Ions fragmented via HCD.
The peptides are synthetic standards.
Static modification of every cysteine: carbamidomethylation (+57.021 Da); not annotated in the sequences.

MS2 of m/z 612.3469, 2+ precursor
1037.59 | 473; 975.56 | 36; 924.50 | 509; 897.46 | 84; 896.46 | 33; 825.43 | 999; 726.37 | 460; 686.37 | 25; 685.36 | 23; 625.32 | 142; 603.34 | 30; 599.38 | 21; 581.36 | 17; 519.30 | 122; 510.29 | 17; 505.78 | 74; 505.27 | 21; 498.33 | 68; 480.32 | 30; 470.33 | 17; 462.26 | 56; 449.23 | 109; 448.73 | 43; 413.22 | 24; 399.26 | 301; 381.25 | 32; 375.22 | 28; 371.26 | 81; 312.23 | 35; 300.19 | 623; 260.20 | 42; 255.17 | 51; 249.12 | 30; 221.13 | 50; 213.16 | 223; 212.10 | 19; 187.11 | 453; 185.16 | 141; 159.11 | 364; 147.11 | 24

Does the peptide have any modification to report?
The answer is no.

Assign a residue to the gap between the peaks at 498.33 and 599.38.
For a gap of 101.05, the match is threonine (T), with residue mass 101.05.

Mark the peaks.
825.43 is y7, 300.19 is b3, 924.50 is y8, 1037.59 is y9, 726.37 is y6, 187.11 is b2, 159.11 is a2, 399.26 is b4, 213.16 is internal VL, 625.32 is y5, 185.16 is internal VL-CO, 519.30 is y9(2+), 371.26 is a4, 498.33 is b5, 462.26 is y4, 260.20 is y2, 312.23 is internal VLV, 381.25 is b4-H2O, 480.32 is b5-H2O, 603.34 is prec-H2O(2+), 375.22 is y3, 147.11 is y1, 413.22 is y7(2+), 599.38 is b6, 581.36 is b6-H2O, 470.33 is a5, 510.29 is y9-H2O(2+)

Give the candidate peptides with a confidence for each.
SVLVVTYSDLK [secure, 99%]

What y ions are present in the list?
y1, y2, y3, y4, y5, y6, y7, y8 and y9.

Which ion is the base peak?
The peak at m/z 825.43 comes from y7, that is, the last 7 residues (VTYSDLK), charge 1+.